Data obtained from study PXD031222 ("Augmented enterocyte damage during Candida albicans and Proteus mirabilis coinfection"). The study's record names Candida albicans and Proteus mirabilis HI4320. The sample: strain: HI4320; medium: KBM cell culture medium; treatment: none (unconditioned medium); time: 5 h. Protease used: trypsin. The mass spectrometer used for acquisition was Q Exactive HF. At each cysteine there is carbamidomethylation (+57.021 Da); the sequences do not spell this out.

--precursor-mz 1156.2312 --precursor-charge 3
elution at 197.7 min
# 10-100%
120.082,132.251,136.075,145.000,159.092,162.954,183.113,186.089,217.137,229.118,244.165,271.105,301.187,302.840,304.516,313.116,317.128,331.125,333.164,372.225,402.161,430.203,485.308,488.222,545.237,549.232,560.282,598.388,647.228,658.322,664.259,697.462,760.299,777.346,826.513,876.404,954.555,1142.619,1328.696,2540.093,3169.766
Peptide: DTNAFDILMGQFANNIEMIWGMQEVLIAGPK (very high, 99%)
Formula: C155H240N38O46S3 | Calculated monoisotopic mass: 3465.6771 Da | Precursor error: -1.5 ppm | Intensity explained: 70% | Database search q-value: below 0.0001 | Organism: Proteus mirabilis | Neutral mass: 3465.672 Da | Order not fixed by the main ion series: D1-N3, L8-I19, G21-M22, P30-K31
Peak annotations:
mz,ion
120.082,immonium F
159.092,immonium W
186.089,int(NA)
229.118,int(DI)
244.165,y2
301.187,y3
313.116,b3-H2O
317.128,int(MGQ)
331.125,b3
372.225,y4
402.161,b4
485.308,y5
549.232,b5
598.388,y6
647.228,b6-NH3
664.259,b6
697.462,y7
777.346,b7
826.513,y8
954.555,y9
1142.619,y11
1328.696,y12